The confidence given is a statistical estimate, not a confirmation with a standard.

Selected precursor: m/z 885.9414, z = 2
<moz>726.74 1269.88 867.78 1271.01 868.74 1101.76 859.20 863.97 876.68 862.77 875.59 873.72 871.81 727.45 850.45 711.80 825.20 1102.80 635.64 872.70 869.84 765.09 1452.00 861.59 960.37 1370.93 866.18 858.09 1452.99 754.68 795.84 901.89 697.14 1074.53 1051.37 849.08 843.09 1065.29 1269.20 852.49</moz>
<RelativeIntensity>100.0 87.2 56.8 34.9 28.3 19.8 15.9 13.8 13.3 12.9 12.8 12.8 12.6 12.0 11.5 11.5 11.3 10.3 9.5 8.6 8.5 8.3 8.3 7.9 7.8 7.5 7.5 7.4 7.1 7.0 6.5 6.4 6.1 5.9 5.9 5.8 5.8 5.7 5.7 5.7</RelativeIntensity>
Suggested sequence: ELASTPAPTEADLEQAK (confidence 90%)
Modified residues: none
Share of listed intensity explained: 30%
Cleavages seen: 4 of 16
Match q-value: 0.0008
Precursor neutral mass: 1769.868 Da
Fragment annotation: y(10) at 1101.76; y(12) +PA at 1269.88; y(12)++ at 635.64; y(13) +T at 1370.93; y(15)++ +AS at 765.09; b(9)-H2O at 850.45; y(10) isotope at 1102.80; y(12) isotope at 1271.01

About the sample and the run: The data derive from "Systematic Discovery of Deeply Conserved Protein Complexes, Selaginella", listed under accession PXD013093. Sample: Selaginella moellendorffii. Experimental condition: run type: fraction series; material: green tissue; extract: native protein extract, size exclusion chromatography; fraction: SEC fraction 23. Enzyme used for proteolysis: trypsin. Spectra were acquired on Orbitrap Fusion Lumos. Fragments were measured at unit resolution, so match them within 0.5 m/z.